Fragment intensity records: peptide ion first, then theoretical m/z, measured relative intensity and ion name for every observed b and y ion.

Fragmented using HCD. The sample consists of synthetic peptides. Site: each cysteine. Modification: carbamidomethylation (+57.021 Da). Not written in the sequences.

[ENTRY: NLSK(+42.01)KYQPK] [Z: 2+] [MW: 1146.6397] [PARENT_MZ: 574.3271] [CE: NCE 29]
mz 147.113 intens 5 <y1>
mz 228.134 intens 37 <b2>
mz 244.166 intens 75 <y2>
mz 315.166 intens 5 <b3>
mz 332.195 intens 1 <y5++>
mz 372.224 intens 9 <y3>
mz 417.248 intens 4 <y6++>
mz 452.748 intens 2 <b7++>
mz 460.764 intens 59 <y7++>
mz 485.272 intens 2 <b4>
mz 501.274 intens 2 <b8++>
mz 517.306 intens 33 <y8++>
mz 535.287 intens 19 <y4>
mz 613.367 intens 2 <b5>
mz 663.382 intens 24 <y5>
mz 776.430 intens 8 <b6>
mz 833.488 intens 27 <y6>
mz 904.489 intens 31 <b7>
mz 920.520 intens 100 <y7>
$$$$

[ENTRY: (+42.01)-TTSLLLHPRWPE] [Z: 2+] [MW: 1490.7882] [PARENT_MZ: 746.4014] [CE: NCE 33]
mz 148.060 intens 4 <y1>
mz 245.113 intens 13 <y2>
mz 332.145 intens 28 <b3>
mz 411.206 intens 8 <y6++>
mz 431.193 intens 7 <y3>
mz 445.229 intens 45 <b4>
mz 467.748 intens 4 <y7++>
mz 524.290 intens 5 <y8++>
mz 531.309 intens 5 <b9++>
mz 558.313 intens 28 <b5>
mz 580.832 intens 4 <y9++>
mz 587.294 intens 9 <y4>
mz 624.348 intens 5 <y10++>
mz 671.397 intens 4 <b6>
mz 674.872 intens 3 <y11++>
mz 684.346 intens 100 <y5>
mz 808.456 intens 10 <b7>
mz 821.405 intens 57 <y6>
mz 934.489 intens 41 <y7>
mz 1047.573 intens 29 <y8>
mz 1160.657 intens 16 <y9>
mz 1247.690 intens 8 <y10>
mz 1348.737 intens 4 <y11>
$$$$

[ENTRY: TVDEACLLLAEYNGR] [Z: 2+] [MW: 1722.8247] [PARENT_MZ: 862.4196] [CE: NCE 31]
mz 175.119 intens 5 <y1>
mz 201.123 intens 24 <b2>
mz 232.140 intens 13 <y2>
mz 316.150 intens 22 <b3>
mz 346.183 intens 11 <y3>
mz 445.193 intens 10 <b4>
mz 509.247 intens 36 <y4>
mz 516.230 intens 8 <b5>
mz 638.289 intens 39 <y5>
mz 676.261 intens 4 <b6>
mz 709.326 intens 96 <y6>
mz 789.345 intens 5 <b7>
mz 822.410 intens 100 <y7>
mz 902.429 intens 3 <b8>
mz 935.495 intens 83 <y8>
mz 1015.513 intens 1 <b9>
mz 1048.579 intens 44 <y9>
mz 1208.609 intens 62 <y10>
mz 1279.646 intens 33 <y11>
mz 1408.689 intens 11 <y12>
mz 1523.716 intens 30 <y13>
$$$$

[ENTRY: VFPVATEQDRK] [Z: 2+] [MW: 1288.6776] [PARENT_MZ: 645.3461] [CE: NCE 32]
mz 147.113 intens 5 <y1>
mz 247.144 intens 9 <b2>
mz 303.214 intens 5 <y2>
mz 344.197 intens 2 <b3>
mz 424.217 intens 7 <y7++>
mz 473.751 intens 5 <y8++>
mz 522.278 intens 100 <y9++>
mz 546.299 intens 5 <y4>
mz 595.812 intens 12 <y10++>
mz 675.342 intens 5 <y5>
mz 776.390 intens 14 <y6>
mz 847.427 intens 40 <y7>
mz 946.495 intens 12 <y8>
mz 1043.548 intens 37 <y9>
$$$$

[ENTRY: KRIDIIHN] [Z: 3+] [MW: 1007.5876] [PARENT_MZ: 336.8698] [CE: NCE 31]
mz 133.061 intens 41 <y1>
mz 248.648 intens 64 <y4++>
mz 270.120 intens 58 <y2>
mz 383.204 intens 17 <y3>
mz 398.287 intens 5 <b3>
mz 496.288 intens 100 <y4>
mz 513.314 intens 27 <b4>
mz 626.398 intens 14 <b5>
mz 739.482 intens 8 <b6>
$$$$